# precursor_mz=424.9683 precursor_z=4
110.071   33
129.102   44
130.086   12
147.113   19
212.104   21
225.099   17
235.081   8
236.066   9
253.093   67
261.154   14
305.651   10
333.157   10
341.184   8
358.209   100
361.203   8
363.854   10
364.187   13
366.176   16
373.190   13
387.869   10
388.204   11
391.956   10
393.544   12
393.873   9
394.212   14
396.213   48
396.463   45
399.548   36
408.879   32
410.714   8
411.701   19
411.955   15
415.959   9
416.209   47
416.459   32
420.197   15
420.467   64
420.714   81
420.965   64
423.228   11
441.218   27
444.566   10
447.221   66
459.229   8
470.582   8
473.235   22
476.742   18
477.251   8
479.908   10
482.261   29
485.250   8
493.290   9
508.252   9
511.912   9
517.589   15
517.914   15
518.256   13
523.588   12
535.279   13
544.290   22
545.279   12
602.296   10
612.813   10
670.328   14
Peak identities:
- 110.071: immonium H
- 129.102: y1-H2O
- 130.086: y1-NH3
- 147.113: y1
- 212.104: internal PN
- 225.099: a2
- 235.081: b2-H2O
- 253.093: b2
- 261.154: y2
- 305.651: y5(2+)
- 341.184: y3-NH3
- 358.209: y3
- 363.854: y9(3+)
- 364.187: b6-H2O(2+)
- 366.176: b3
- 373.190: b6(2+)
- 396.213: y13(4+)
- 396.463: y13(4+) iso1
- 408.879: b10(3+)
- 420.197: y7(2+)
- 420.467: parent-H2O(4+)
- 420.714: parent-NH3(4+)
- 420.965: parent-NH3(4+) iso1
- 444.566: y11(3+)
- 447.221: b11(3+)
- 473.235: y4
- 476.742: y8(2+)
- 477.251: b4-NH3
- 482.261: y12(3+)
- 485.250: b8-NH3(2+)
- 493.290: internal HLKN
- 517.589: b13(3+)
- 535.279: b9-H2O(2+)
- 544.290: b9(2+)
- 545.279: y9(2+)
- 602.296: y10(2+)
- 612.813: b10(2+)
- 670.328: b11(2+)
Possible peptides:
1. DHLKNHLQTHDPNK | near certain
Modifications: none; Molecular formula: C72H113N25O23; Calculated mass: 1695.8441 Da; Precursor mass error: -0.0 ppm; Intensity explained: 73%; Cleavages seen: 12 of 13; Residues the ladder does not order: Q8-T9

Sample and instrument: The sample: run type: standard. The data were collected using HCD fragmentation. Source: synthetic peptides.